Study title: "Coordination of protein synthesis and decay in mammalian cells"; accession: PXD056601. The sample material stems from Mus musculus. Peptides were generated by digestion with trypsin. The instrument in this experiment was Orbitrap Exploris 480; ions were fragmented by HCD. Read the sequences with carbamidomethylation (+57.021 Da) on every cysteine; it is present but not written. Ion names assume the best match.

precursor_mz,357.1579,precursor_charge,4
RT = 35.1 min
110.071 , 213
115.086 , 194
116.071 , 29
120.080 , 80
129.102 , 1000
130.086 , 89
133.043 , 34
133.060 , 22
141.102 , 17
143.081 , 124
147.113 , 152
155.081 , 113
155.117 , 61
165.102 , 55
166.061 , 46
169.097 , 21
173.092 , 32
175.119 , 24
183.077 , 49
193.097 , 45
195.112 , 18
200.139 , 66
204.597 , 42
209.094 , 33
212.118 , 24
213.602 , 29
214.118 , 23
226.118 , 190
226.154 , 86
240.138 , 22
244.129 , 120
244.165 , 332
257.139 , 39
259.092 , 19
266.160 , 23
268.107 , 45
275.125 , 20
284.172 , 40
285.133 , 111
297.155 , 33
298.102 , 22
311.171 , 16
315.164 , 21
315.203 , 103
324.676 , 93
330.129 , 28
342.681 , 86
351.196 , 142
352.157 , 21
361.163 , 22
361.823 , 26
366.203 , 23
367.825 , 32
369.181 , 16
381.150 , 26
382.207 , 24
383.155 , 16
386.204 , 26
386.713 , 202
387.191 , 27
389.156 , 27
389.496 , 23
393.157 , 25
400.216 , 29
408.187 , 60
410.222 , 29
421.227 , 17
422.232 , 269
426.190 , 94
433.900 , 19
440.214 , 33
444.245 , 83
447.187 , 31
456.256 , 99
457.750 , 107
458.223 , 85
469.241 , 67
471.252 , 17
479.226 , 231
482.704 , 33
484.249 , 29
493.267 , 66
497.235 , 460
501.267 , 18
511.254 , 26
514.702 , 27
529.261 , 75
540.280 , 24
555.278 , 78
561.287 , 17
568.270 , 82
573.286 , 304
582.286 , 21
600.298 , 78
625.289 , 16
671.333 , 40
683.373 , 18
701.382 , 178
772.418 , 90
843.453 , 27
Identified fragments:
mz,ion
147.113,y1 +K
284.172,y2 +H
421.227,y3 +H
568.270,y4 +M[Oxidation]
625.289,y5 +G
393.157,y6 2+ +C
514.702,y9 2+ +AGD
389.156,y10 3+ +H
129.102,y1-H2O
130.086,y1-NH3
266.160,y2-H2O
561.287,y5-CH4SO
361.163,y6-CH4SO 2+
482.704,y9-CH4SO 2+
110.071,imm(H)
120.080,imm(F)
133.043,imm(C(cam))
Matches:
* IFHAGDCGM[Oxidation]HHK (90%)
Mass error: -3.7 ppm; Matched intensity: 25%; Backbone bonds with an ion: 8 of 11; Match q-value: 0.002; Protein match: Alpha-1,6-mannosyl-glycoprotein 2-beta-N-acetylglucosaminyltransferase (Mgat2, Q921V5); Protein's organism: Mus musculus; Order not shown by the fragments: I1-F2, A4-D6
Looks chimeric with: EADKAAAAKEEAPK, charge 4, m/z 357.94; its peaks: y2 244.165, y3 315.203, y4 444.245, y5 573.286, y6 701.382, y7 772.418, y8 843.453